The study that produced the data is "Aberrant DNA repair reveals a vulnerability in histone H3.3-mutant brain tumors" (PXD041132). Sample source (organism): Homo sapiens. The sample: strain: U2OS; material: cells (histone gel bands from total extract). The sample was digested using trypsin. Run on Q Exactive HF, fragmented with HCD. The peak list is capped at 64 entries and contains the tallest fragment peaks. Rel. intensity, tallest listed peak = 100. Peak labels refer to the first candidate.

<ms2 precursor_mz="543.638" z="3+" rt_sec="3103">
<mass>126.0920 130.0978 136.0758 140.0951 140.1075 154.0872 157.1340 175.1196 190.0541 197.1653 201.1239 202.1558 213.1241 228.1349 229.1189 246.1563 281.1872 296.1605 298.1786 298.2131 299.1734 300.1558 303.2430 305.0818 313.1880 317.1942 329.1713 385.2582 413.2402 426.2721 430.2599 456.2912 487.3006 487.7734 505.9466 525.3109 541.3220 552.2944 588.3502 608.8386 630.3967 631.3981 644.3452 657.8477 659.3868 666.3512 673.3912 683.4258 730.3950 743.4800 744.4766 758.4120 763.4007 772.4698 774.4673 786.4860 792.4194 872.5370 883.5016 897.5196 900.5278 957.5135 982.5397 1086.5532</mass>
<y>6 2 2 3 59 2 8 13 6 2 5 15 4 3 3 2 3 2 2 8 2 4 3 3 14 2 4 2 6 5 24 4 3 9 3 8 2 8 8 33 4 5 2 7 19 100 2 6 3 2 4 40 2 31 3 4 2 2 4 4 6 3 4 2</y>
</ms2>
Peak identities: y1 +R 175.12, y7 2+ 430.26, y8 2+ +D 487.77, y9 2+ +E 552.29, y10 2+ +L 608.84, y11 2+ +D 666.35, y12 2+ +K[+56.0262] 758.41, y12 3+ 505.95, b2 +LK[+56.0262] 298.21, b3 +D 413.24, y4-NH3 541.32, y8-NH3 957.51, y9-NH3 1086.55, b2-NH3 281.19, internal-DL-CO 201.12, internal-NI 228.13, internal-DL 229.12, internal-K[+56.0262]D 300.16
Proposed peptide: LK[+56.0262]DLEDSTLRNIR (0.90)
Monoisotopic mass: 1627.8893 Da | Intensity explained: 48% | Cleavages seen: 7 of 12 | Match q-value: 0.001 | Organism: Homo sapiens | Measured neutral mass: 1627.892 Da